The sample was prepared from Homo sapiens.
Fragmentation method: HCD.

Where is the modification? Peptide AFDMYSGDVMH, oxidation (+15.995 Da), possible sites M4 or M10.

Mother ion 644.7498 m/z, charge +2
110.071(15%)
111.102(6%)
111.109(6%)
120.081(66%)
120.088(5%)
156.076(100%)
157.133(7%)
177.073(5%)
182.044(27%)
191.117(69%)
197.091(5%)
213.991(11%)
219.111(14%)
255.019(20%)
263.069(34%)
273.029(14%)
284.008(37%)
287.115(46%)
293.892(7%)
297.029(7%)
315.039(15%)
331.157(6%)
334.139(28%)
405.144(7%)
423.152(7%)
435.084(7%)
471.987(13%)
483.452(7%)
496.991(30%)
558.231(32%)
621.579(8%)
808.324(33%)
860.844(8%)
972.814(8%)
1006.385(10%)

The modification must be on M4, not on M10, to fit y2 at 287.115, y5 at 558.231 and y7 at 808.324. The answer is M4, corresponding to AFDM[Oxidation]YSGDVMH.

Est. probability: 99%
Fragment ions:
m/z 156.076: y1
m/z 287.115: y2
m/z 558.231: y5
m/z 808.324: y7
m/z 219.111: b2
m/z 334.139: b3
m/z 1006.385: y9-CH4SO
m/z 191.117: a2
m/z 263.069: internal-DM[Oxidation]
m/z 110.071: imm(H)
m/z 120.081: imm(F)